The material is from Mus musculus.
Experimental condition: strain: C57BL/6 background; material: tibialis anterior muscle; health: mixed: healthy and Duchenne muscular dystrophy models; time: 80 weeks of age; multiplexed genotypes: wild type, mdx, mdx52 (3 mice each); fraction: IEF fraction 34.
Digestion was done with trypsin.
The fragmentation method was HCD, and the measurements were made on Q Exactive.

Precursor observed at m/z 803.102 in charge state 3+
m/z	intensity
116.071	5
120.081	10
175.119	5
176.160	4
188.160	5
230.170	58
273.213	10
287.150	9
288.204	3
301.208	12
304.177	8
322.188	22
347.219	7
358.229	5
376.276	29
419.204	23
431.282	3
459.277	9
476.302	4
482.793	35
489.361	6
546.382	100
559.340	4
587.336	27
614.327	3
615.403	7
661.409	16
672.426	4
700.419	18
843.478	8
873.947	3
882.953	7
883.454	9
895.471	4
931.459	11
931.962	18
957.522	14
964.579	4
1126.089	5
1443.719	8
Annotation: -
Match: unknown